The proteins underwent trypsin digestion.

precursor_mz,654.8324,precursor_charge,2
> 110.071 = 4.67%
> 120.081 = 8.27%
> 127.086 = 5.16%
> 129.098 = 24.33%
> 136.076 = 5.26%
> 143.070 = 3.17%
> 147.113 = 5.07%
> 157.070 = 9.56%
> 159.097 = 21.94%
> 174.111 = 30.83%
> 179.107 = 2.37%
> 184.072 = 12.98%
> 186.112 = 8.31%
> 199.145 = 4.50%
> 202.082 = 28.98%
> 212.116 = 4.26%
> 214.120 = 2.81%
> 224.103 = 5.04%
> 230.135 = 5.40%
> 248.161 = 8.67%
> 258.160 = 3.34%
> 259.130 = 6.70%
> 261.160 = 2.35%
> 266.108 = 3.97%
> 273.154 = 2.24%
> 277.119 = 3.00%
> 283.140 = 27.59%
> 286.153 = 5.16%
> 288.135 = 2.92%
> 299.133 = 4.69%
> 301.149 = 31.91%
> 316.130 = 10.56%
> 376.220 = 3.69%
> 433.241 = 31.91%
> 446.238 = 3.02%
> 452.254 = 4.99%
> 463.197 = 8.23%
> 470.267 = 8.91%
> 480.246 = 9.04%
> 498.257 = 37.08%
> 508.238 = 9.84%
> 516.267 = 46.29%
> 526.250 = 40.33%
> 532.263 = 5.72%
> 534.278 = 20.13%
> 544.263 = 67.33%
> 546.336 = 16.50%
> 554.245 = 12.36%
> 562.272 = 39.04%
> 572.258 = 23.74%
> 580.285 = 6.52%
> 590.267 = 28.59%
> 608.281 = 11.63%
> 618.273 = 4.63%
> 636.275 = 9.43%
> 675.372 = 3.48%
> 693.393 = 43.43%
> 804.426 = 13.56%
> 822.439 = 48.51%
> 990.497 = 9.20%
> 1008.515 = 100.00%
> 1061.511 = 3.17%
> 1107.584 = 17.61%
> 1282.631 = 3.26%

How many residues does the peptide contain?
A total of 11 residues.

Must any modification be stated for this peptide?
Negative.

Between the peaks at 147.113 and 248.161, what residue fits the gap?
The two peaks differ by 101.048; this matches threonine (T), residue mass 101.048.

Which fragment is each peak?
147.11 (y1), 248.16 (y2), 376.22 (y3), 433.24 (y4), 693.39 (y6), 822.44 (y7), 1008.52 (y8), 1107.58 (y9), 202.08 (b2), 301.15 (b3), 1061.51 (b9), 804.43 (y7-H2O), 990.50 (y8-H2O), 184.07 (b2-H2O), 283.14 (b3-H2O), 273.15 (a3), 258.16 (internal VW-CO), 261.16 (internal FL), 277.12 (internal EF), 286.15 (internal VW), 288.14 (internal WE-CO), 316.13 (internal WE), 446.24 (internal FLGQ), 463.20 (internal WEF), 120.08 (immonium F)

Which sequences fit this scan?
NSVWEFLGQTK (0.99)

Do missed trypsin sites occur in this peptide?
None present.

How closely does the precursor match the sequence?
The expected m/z is 654.8328, making the error -0.6 ppm.

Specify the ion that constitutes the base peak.
Identity of m/z 1008.515: y8 - the last 8 residues (WEFLGQTK), charge 1+.